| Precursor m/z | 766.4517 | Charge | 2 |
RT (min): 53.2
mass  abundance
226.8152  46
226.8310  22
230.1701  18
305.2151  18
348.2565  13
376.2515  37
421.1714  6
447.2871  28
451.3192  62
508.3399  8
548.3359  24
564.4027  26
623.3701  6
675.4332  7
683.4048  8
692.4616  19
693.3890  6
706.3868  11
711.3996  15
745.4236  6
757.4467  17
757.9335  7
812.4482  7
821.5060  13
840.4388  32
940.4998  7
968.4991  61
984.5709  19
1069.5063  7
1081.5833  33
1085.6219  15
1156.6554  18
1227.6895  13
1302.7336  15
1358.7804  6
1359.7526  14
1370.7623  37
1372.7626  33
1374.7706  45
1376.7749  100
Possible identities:
* [TMTpro]-AATYEQIK[TMTpro]: almost certain, 99%
PTMs: a TMTpro tag on the N-terminus and a TMTpro tag on K8
Chemical formula: C57[13C]14H116N12[15N]4O20
Monoisotopic mass: 1530.8903 Da
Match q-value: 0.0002
Neutral mass: 1530.889 Da
Interpreted peaks: cleaved tag 305.2151, a1 348.2565, b1 376.2515, YEQ internal 421.1714, b2 447.2871, y1 451.3192, b3 548.3359, y2 564.4027, y3-NH3 675.4332, a4 683.4048, y3 692.4616, b4-H2O 693.3890, b4 711.3996, prec-H2O^2 757.4467, prec-NH3^2 757.9335, a5 812.4482, y4 821.5060, b5 840.4388, a6 940.4998, b6 968.4991, y5 984.5709, b7 1081.5833, y6 1085.6219, y7 1156.6554

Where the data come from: Proteins were subjected to digestion with trypsin. The data come from Orbitrap Fusion Lumos.